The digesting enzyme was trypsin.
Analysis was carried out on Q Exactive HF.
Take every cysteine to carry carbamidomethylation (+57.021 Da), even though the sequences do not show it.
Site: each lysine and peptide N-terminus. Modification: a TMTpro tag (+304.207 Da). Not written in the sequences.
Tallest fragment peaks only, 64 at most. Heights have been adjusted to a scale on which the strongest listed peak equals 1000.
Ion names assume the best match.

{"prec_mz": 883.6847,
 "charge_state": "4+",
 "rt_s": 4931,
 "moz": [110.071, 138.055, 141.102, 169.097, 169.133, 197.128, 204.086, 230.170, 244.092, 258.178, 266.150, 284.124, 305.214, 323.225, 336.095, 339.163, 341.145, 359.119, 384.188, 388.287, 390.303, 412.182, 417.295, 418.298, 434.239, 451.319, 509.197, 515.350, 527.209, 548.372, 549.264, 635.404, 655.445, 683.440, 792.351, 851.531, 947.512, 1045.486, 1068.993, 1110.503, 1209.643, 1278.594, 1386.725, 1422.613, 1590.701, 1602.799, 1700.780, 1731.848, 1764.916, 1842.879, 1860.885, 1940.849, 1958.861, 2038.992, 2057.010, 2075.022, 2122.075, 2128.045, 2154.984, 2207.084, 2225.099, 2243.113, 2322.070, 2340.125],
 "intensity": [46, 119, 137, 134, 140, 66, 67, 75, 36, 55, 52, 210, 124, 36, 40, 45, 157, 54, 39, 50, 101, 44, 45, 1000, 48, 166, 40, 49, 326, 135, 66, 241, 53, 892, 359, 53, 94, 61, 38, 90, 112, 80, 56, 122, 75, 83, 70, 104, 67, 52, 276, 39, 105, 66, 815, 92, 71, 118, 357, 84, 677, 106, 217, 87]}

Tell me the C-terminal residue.
K, lysine.

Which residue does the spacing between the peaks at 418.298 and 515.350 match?
Measured gap 97.052 versus residue mass 97.053: a match to proline (P).

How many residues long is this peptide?
Its length is 29 residues.

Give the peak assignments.
internal PA-CO at 141.102, internal PA at 169.097, internal PV-CO at 169.133, internal PV at 197.128, internal ADG at 244.092, internal PPA at 266.150, internal PAD at 284.124, tag ion at 305.214, internal PADG at 341.145, internal DGAD at 359.119, a1+ at 390.303, internal PADGA at 412.182, b1+ at 418.298, internal PPAPA at 434.239, y1+ at 451.319, b2+ at 515.350, internal PADGAD at 527.209, internal PPAPAD at 549.264, y3+ at 635.404, a4+ at 655.445, b4+ at 683.440, b6+ at 851.531, y7-H3PO4+ at 947.512, y7+ at 1045.486, y17-H2O++ at 1068.993, b10+ at 1209.643, y11-H3PO4+ at 1386.725, y13-H3PO4+ at 1602.799, y13+ at 1700.780, y14-H3PO4+ at 1731.848, y15-H3PO4+ at 1860.885, y15-H2O+ at 1940.849, y15+ at 1958.861, y17-H3PO4+ at 2057.010, y18-H3PO4+ at 2128.045, y17+ at 2154.984, y19-H3PO4+ at 2225.099, y20-H3PO4+ at 2340.125

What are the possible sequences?
LPPAPADGADPAPVEESEARPDGEGS(+79.97)PSK
Reliability: 95%